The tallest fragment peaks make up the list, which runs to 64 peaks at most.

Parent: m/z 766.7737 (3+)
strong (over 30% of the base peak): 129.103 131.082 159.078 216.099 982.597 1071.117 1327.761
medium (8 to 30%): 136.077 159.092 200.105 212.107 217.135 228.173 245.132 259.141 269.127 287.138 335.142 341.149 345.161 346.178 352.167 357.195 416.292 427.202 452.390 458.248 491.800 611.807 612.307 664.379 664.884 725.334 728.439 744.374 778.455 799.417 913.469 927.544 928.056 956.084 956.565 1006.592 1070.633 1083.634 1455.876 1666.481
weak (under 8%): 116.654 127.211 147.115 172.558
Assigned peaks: 147.12 is y1, 416.29 is y4, 982.60 is y9, 491.80 is y9²⁺, 1083.63 is y10, 1327.76 is y12, 664.38 is y12²⁺, 1455.88 is y13, 728.44 is y13²⁺, 927.54 is y16²⁺, 956.08 is y17²⁺, 1006.59 is y18²⁺, 1070.63 is y20²⁺, 159.08 is b2, 216.10 is b3, 287.14 is b4, 744.37 is b8, 129.10 is y1-H2O, 228.17 is y2-H2O, 269.13 is b4-H2O, 427.20 is b6-H2O, 131.08 is a2, 259.14 is a4, 200.11 is int. AGA, 217.14 is int. PF-CO, 245.13 is int. PF, 341.15 is int. PDQ, 345.16 is int. TGW, 346.18 is int. PFT, 357.20 is int. GWI, 458.25 is int. TGWI, 159.09 is imm W, 664.88 is y12²⁺ isotope
Best candidate: SAGATGWIVKPFTPDQLLAVVK, probability 0.99
Error: +9.1 ppm
Intensity explained: 78%
Backbone bonds with an ion: 12 of 21
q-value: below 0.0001
Measured neutral mass: 2297.299 Da

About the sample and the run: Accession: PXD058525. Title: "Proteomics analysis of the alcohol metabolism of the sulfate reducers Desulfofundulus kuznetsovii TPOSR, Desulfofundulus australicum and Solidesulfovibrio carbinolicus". Conditions of this sample: material: cells; genotype: wild type; treatment: electron donor: ethanol; dose: 20 mM; medium: sulfate basal medium with cobalt and vitamin B12; time: mid-exponential phase. Proteolytic enzyme: trypsin. Fragmentation was carried out by HCD, with Orbitrap Exploris 480 as the instrument.